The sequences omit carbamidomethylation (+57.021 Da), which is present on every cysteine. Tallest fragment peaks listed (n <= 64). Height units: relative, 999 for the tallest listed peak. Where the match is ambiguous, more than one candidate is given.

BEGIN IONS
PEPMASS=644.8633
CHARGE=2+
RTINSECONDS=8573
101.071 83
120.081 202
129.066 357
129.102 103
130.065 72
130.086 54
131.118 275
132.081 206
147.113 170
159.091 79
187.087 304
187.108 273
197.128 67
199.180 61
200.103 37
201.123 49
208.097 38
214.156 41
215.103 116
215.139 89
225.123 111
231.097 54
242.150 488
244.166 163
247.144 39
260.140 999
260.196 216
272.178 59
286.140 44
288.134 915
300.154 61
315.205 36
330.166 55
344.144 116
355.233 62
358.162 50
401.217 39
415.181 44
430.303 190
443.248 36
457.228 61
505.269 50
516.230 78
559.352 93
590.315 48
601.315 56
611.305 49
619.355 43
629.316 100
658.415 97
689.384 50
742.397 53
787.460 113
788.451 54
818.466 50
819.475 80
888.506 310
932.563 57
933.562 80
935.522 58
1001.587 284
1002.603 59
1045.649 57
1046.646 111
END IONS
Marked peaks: {"y1 +K": 147.113, "y2 +L": 260.196, "y4 +GI": 430.303, "y5 +E": 559.352, "y6 +V": 658.415, "y7 +E": 787.460, "y8 +T": 888.506, "y9 +I": 1001.587, "b2 +TW": 288.134, "b3 +I": 401.217, "y1-H2O": 129.102, "y1-NH3": 130.086, "a2": 260.140, "int IT-H2O": 197.128, "int IT": 215.139, "int TE": 231.097, "int VEG": 286.140, "int EGI": 300.154, "int TEV": 330.166, "int EVE": 358.162, "int EVEG": 415.181, "int ITEV": 443.248, "Imm-W": 159.091}
Candidate sequences:
1. TWITEVEGILK (0.99)
Calculated monoisotopic mass: 1287.7075 Da
Precursor mass error: +3.6 ppm
Taxon: Caenorhabditis elegans
Residues the ladder does not order: T1-W2, G8-I9

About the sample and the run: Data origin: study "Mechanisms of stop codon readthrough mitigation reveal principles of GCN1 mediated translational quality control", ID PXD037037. Organisms in this study: Caenorhabditis elegans and Homo sapiens. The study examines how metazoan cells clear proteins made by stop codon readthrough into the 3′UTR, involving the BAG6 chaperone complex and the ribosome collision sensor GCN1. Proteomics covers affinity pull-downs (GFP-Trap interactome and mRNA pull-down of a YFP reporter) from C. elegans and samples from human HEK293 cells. Protein cleavage by trypsin. Instrument and fragmentation method: Q Exactive HF, HCD.